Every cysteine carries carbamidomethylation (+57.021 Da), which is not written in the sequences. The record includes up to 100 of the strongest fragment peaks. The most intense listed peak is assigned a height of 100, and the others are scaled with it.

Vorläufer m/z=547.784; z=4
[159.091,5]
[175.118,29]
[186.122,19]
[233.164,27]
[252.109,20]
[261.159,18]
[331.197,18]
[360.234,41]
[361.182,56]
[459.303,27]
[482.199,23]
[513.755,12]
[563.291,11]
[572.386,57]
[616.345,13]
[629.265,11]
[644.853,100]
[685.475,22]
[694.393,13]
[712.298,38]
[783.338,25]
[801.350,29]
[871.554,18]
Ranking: {"NHTEFTAVGSTGDWILVGRK": 0.99}
Molecular formula: C97H150N28O30; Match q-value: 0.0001; Protein match: SH3b domain-containing protein (PP_1245, Q88NG4); Location: 183-202; Organism: Pseudomonas putida; Measured neutral mass: 2187.107 Da; Stretches of unproven order: N1-H2, T3-E4, T6-A7, S10-D13, G18-K20
Matched peaks:
imm W: 159.091
b2: 252.109
y3: 360.234
y4: 459.303
b4: 482.199
y5: 572.386
y11^2+: 616.345
b5: 629.265
y12^2+: 644.853
y6: 685.475
y13^2+: 694.393
b6-H2O: 712.298
b7-H2O: 783.338
b7: 801.350
y7: 871.554

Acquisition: Sample source (organism): Pseudomonas putida KT2440. The proteins had been digested by trypsin. Recorded on LTQ Orbitrap XL.